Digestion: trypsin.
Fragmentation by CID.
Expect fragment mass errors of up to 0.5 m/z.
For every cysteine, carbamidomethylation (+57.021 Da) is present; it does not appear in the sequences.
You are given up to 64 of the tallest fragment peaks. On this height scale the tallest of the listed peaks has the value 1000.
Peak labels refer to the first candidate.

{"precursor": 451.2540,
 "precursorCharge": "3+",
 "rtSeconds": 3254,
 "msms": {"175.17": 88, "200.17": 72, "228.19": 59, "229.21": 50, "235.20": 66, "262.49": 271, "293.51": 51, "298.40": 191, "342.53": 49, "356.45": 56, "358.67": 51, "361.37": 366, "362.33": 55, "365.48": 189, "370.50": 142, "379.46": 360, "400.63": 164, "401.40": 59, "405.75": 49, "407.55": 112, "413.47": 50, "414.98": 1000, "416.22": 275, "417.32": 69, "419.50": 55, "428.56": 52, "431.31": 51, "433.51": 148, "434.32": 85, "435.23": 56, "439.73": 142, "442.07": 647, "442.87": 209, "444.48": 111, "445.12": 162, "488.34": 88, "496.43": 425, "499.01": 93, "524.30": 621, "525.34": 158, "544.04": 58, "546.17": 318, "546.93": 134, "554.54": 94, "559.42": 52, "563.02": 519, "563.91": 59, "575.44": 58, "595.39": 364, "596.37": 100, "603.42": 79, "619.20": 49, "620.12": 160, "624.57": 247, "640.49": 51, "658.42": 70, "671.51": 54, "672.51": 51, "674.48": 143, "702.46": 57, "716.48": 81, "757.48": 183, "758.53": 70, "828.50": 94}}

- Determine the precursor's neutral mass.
  Mass (neutral) 1350.740 Da, computed as (m/z − 1.00728) × 3.

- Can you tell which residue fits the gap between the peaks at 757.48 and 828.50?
  The match is alanine (A): gap 71.02, residue mass 71.04.

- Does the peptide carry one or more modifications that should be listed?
  Modifications to report: none.

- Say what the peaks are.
  y1 = 175.17, y5 2+ = 298.40, y3 = 361.37, y3 13C = 362.33, b7-H2O 2+ = 370.50, b7 2+ = 379.46, b8 2+ = 414.98, b9 2+ = 496.43, y4 = 524.30, y4 13C = 525.34, b10 2+ or y10 2+ = 546.17, y5 = 595.39, y5 13C = 596.37, y11 2+ = 620.12, b6 = 658.42, b7 = 757.48, b7 13C = 758.53, b8 = 828.50

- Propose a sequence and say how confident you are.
  1. LFRPGSVAYVSR: 0.99